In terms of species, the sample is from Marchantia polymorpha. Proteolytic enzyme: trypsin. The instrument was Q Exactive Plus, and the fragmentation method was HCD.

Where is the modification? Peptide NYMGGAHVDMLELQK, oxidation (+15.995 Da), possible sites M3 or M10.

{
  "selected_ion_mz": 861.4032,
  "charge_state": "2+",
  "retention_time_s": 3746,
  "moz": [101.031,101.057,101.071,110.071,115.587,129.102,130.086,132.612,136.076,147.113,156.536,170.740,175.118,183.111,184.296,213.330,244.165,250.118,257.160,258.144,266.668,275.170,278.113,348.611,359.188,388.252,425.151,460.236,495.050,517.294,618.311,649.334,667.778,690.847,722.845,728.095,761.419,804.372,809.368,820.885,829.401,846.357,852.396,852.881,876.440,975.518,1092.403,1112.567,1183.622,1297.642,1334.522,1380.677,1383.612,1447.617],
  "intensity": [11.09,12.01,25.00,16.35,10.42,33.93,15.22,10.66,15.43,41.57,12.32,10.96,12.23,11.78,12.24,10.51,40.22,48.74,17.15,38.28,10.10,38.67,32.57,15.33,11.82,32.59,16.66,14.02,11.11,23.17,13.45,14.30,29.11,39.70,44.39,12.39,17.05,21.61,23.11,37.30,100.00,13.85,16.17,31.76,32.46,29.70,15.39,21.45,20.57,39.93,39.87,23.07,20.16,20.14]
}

The fragment evidence, y7 at 876.440, y8 at 975.518 and y12 at 1297.642, agrees with M3 but not with M10. The site is M3: NYM[+15.9949]GGAHVDMLELQK.

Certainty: 99%
Annotation: 101.071 (immonium Q) | 110.071 (immonium H) | 129.102 (y1-H2O) | 130.086 (y1-NH3) | 136.076 (immonium Y) | 147.113 (y1) | 250.118 (a2) | 257.160 (y2-H2O) | 258.144 (y2-NH3) | 275.170 (y2) | 278.113 (b2) | 388.252 (y3) | 425.151 (b3) | 517.294 (y4) | 649.334 (y12++) | 667.778 (b12++) | 690.847 (y13-CH4SO++) | 722.845 (y13++) | 761.419 (y6) | 804.372 (y14++) | 829.401 (prec-CH4SO++) | 846.357 (b8) | 852.396 (prec-H2O++) | 852.881 (prec-NH3++) | 876.440 (y7) | 975.518 (y8) | 1092.403 (b10) | 1112.567 (y9) | 1183.622 (y10) | 1297.642 (y12) | 1334.522 (b12) | 1447.617 (b13)